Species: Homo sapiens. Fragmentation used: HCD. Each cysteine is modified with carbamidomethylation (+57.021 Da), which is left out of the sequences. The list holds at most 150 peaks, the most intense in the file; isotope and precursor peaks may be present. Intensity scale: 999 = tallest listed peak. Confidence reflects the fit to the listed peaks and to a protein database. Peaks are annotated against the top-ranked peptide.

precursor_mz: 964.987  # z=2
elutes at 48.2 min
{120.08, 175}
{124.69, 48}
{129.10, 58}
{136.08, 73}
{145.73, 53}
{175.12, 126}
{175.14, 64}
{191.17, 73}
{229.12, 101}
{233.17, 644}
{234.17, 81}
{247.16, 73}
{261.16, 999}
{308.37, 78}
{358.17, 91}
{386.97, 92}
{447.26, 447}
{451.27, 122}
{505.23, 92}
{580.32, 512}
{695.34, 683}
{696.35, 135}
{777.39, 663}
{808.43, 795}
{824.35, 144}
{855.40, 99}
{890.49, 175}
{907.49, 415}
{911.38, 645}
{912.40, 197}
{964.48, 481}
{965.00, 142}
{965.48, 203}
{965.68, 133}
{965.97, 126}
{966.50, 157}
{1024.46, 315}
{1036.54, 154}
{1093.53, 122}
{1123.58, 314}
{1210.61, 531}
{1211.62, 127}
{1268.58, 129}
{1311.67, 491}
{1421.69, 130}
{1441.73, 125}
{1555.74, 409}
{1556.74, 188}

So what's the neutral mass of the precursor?
By the relation M = (m/z − 1.00728) × 2, M is 1927.959 Da.

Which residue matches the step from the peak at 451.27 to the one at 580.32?
The separation is 129.05, consistent with glutamate (E) at residue mass 129.04.

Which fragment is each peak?
120.08: imm. F, 136.08: imm. Y, 175.12: y1, 229.12: internal ID, 233.17: a2, 234.17: a2 iso1, 261.16: b2, 358.17: internal IDE, 451.27: y3, 505.23: internal FIDE, 580.32: y4, 695.34: y5, 696.35: y5 iso1, 808.43: y6, 907.49: y7, 965.00: p++, 1036.54: y8, 1123.58: y9, 1210.61: y10, 1211.62: y10 iso1, 1311.67: y11, 1555.74: y13, 1556.74: y13 iso1

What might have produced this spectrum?
LFIDETSSEVLDELYR, very strong, 99%